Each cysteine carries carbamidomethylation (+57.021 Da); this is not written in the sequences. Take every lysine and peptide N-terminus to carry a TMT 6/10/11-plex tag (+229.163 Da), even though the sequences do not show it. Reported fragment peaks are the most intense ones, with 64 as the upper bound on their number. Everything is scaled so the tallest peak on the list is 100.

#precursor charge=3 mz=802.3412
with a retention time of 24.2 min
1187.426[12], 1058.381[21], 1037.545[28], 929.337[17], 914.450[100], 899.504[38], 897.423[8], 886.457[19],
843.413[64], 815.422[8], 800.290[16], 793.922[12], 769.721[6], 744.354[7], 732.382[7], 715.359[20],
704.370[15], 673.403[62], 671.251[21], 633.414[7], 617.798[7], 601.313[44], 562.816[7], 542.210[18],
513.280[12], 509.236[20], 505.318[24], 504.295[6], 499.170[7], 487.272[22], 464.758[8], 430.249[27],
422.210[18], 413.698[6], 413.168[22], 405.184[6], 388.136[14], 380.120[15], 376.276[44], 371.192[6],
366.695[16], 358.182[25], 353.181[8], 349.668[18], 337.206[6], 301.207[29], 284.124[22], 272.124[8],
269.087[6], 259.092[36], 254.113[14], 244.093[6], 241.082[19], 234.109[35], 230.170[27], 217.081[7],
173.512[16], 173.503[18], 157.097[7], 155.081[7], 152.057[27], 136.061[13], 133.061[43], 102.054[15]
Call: AEGNNQAPGEEEEEEEEATN [fairly confident, 90%]
Calculated mass: 2403.9989 Da; Precursor mass error: +1.2 ppm; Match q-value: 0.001; Protein: Chromogranin-A (CHGA, P10645); Protein positions: 163-182; Species: Homo sapiens; Specificity: one end was not made by the enzyme
Assigned peaks: 914.450 b7 | 843.413 b6 | 601.313 b4 | 133.061 y1 | 234.109 y2 | 301.207 b1 | 430.249 b2 | 230.170 intact tag | 284.124 PGE internal | 487.272 b3 | 413.168 PGEE internal | 671.251 PGEEEE internal | 715.359 b5 | 886.457 a7 | 542.210 PGEEE internal | 102.054 Imm-E | 388.136 EEE internal | 897.423 b7-NH3 | 815.422 a6 | 217.081 y2-NH3

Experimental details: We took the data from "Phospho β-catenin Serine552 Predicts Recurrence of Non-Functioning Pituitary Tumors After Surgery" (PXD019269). The sample was prepared from Homo sapiens. SDS lysis of frozen tumour tissue, pooling per subgroup, trypsin digestion, TMT 4-plex labelling, basic pH RP fractionation into 12 fractions, TiO2 phosphopeptide enrichment; nanoLC-MS/MS on Orbitrap Fusion/Velos, HCD, data-dependent. Conditions of this sample: material: pituitary tumour tissue; clinical group: non-functioning pituitary tumour; extract: TiO2 phosphopeptide enrichment; tmt channels: non-invasive/non-recurrent (126), invasive (127, 129), recurrent (130); fraction: bRPLC fraction 6. The peptides come from proteins digested with trypsin. Dissociation method: HCD.